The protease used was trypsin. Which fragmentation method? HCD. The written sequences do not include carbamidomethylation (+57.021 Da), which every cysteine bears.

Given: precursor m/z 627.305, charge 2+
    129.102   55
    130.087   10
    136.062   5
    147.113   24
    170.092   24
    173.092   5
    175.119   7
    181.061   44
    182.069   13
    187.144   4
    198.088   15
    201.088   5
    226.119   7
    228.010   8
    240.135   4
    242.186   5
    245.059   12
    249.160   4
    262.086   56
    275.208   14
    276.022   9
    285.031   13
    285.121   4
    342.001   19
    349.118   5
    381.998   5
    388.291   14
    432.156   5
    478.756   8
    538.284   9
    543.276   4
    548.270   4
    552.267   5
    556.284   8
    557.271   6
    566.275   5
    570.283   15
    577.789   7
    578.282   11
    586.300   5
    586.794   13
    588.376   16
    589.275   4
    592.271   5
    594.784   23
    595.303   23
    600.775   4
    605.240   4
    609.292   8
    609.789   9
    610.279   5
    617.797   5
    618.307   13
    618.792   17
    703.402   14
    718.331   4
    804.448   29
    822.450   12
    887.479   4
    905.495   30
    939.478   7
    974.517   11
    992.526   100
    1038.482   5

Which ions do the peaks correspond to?
  129.10 y1-H2O
  130.09 y1-NH3
  147.11 y1
  173.09 int AE-CO
  198.09 b2-CH4SO
  201.09 int AE
  242.19 int LK
  245.06 b2-NH3
  262.09 b2
  275.21 y2
  285.12 b3-CH4SO
  349.12 b3
  388.29 y3
  432.16 b4-H2O
  538.28 y10-CH4SO++
  570.28 y10++
  588.38 y5
  595.30 precursor-CH4SO++
  618.31 precursor-H2O++
  618.79 precursor-NH3++
  703.40 y6
  804.45 y7
  887.48 y8-H2O
  905.50 y8
  974.52 y9-H2O
  992.53 y9

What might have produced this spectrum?
NM[Oxidation]STTN[Deamidated]AELKK, 99%